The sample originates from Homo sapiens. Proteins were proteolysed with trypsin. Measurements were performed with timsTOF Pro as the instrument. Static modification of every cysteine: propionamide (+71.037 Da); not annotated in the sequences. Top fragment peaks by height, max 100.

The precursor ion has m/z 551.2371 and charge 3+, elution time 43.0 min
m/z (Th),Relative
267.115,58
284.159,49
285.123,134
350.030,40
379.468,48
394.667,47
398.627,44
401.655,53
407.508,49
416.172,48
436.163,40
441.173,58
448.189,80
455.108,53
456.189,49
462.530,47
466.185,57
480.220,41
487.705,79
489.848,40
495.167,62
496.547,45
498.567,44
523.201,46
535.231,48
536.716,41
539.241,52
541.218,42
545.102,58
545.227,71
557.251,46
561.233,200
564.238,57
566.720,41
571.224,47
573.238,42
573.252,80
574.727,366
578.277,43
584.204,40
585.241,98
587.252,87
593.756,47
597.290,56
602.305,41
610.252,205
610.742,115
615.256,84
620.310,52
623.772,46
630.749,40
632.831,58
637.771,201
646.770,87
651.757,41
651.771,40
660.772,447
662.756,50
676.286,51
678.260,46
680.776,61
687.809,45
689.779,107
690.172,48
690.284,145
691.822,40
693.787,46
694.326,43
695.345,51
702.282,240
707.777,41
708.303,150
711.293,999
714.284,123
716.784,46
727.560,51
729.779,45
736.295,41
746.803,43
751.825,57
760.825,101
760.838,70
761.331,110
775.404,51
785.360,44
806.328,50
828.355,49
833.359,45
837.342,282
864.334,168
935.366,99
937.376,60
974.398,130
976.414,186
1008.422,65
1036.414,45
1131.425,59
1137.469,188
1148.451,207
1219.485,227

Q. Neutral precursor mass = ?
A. 1650.689 Da, calculated as (m/z − 1.00728) × 3.

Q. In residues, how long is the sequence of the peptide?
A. Residues: 13.

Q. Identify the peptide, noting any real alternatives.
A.
  MVTTACHEFFEHE (confidence 99%)

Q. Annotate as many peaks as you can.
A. 285.123: y2, 561.233: y4, 708.303: y5, 837.342: y6, 974.398: y7, 487.705: y7^2+, 1148.451: y8, 574.727: y8^2+, 1219.485: y9, 610.252: y9^2+, 660.772: y10^2+, 711.293: y11^2+, 760.825: y12^2+, 690.284: y5-H2O, 651.771: y10-H2O^2+, 702.282: y11-H2O^2+, 751.825: y12-H2O^2+, 545.227: p-H2O^3+, 448.189: internal-TTAC, 761.331: y12^2+ isotope

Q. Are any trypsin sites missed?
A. No site was missed.

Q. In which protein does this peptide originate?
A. Protein S100-B (S100B, P04271), residues 80 to 92.